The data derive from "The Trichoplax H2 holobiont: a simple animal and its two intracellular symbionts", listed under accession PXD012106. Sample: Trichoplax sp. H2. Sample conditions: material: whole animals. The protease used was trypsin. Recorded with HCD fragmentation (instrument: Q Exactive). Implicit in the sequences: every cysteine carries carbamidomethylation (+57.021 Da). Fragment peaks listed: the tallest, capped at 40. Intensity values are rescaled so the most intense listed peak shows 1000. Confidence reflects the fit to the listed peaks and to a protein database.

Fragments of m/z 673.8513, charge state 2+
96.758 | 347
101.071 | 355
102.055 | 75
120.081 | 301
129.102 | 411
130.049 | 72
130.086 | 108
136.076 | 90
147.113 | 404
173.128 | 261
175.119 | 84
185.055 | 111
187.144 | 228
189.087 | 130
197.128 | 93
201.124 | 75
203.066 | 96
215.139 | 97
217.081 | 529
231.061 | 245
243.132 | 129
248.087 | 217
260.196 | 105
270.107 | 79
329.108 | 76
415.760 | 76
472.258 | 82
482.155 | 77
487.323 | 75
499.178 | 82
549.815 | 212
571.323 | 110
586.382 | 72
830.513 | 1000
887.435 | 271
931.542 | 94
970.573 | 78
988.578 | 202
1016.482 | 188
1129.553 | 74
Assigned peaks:
- 147.113: y1
- 260.196: y2
- 487.323: y4
- 830.513: y7
- 415.760: y7^2+
- 988.578: y9
- 231.061: b2
- 129.102: y1-18
- 130.086: y1-17
- 970.573: y9-18
- 549.815: y10-18^2+
- 499.178: b5-18
- 203.066: a2
- 472.258: internal PFVQ
- 571.323: internal PFVQV
- 101.071: imm Q
- 120.081: imm F
What it could be:
  DDQGTPFVQVLK [99%]
Modifications: none
Elemental formula: C60H95N15O20
Theoretical neutral mass: 1345.6878 Da
Share of listed intensity explained: 53%
Cleavages seen: 6 of 11
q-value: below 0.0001
Protein match: Fructose-bisphosphate aldolase (TRIADDRAFT_38271, B3S803)
Protein positions: 85-96
Measured neutral mass: 1345.688 Da